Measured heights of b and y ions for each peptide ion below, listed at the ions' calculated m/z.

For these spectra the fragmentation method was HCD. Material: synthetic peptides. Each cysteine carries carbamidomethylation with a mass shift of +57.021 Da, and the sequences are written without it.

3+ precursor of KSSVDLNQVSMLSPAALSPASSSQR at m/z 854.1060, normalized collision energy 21
216.134=10 [b2]
366.685=140 [y7^2]
390.210=20 [y3]
402.235=20 [b4]
410.201=70 [y8^2]
436.727=20 [b8^2]
477.242=40 [y4]
486.261=20 [b9^2]
502.262=30 [y10^2]
517.262=20 [b5]
529.777=50 [b10^2]
564.274=50 [y5]
586.307=999 [y12^2]
595.298=70 [b11^2]
629.823=260 [y13^2]
635.311=10 [y6]
651.840=190 [b12^2]
686.365=160 [y14^2]
695.356=360 [b13^2]
732.363=919 [y7]
743.882=60 [b14^2]
744.389=60 [b7]
779.401=130 [b15^2]
795.401=30 [y16^2]
814.919=290 [b16^2]
819.396=779 [y8]
844.935=10 [y17^2]
871.461=300 [b17^2]
872.447=170 [b8]
914.977=300 [b18^2]
932.480=330 [y9]
971.516=90 [b9]
999.022=10 [b20^2]
1003.517=180 [y10]
1042.538=20 [b21^2]
1058.548=50 [b10]
1074.554=50 [y11]
1171.607=649 [y12]
1189.588=110 [b11]
1258.639=200 [y13]
1302.672=150 [b12]
1371.723=70 [y14]
1389.704=380 [b13]
1589.795=20 [y16]
1741.915=20 [b17]
1828.947=20 [b18]

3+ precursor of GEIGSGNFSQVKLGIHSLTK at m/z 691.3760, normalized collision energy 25
187.071=200 [b2]
300.155=80 [b3]
357.177=40 [b4]
444.209=20 [b5]
448.277=10 [y4]
585.336=20 [y5]
655.893=30 [y12^2]
729.427=40 [y13^2]
755.441=30 [y7]
786.449=50 [y14^2]
814.960=200 [y15^2]
858.476=240 [y16^2]
868.525=20 [y8]
886.986=999 [y17^2]
943.528=240 [y18^2]
996.620=20 [y9]

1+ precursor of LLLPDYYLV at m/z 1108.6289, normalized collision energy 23
227.175=20 [b2]
340.259=40 [b3]
552.339=30 [b5]
715.403=230 [b6]
769.377=999 [y6]
878.466=719 [b7]
882.461=290 [y7]
991.550=410 [b8]

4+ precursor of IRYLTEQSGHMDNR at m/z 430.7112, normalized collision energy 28
175.119=240 [y1]
217.132=38 [b3^2]
268.118=25 [y4^2]
270.192=253 [b2]
289.162=999 [y2]
324.197=139 [b5^2]
336.648=341 [y5^2]
365.158=329 [y6^2]
388.719=38 [b6^2]
392.168=38 [y10^3]
404.189=240 [y3]
408.674=771 [y7^2]
433.256=569 [b3]
472.704=316 [y8^2]
515.909=25 [b13^3]
524.775=13 [b9^2]
535.229=519 [y4]
537.225=392 [y9^2]
546.340=734 [b4]
587.749=303 [y10^2]
644.291=13 [y11^2]
647.388=278 [b5]
672.288=101 [y5]
729.310=177 [y6]
776.430=139 [b6]
816.342=202 [y7]
944.400=38 [y8]

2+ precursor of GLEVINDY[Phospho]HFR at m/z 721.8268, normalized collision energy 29
171.113=500 [b2]
175.119=100 [y1]
300.155=729 [b3]
322.187=100 [y2]
399.224=380 [b4]
459.246=90 [y3]
466.177=100 [y6^2]
512.308=50 [b5]
522.719=250 [y7^2]
572.253=300 [y8^2]
636.774=240 [y9^2]
693.316=40 [y10^2]
702.276=190 [y4]
817.303=260 [y5]
931.346=999 [y6]
1044.430=929 [y7]
1121.466=20 [b9]
1143.498=280 [y8]
1268.535=20 [b10]
1272.541=100 [y9]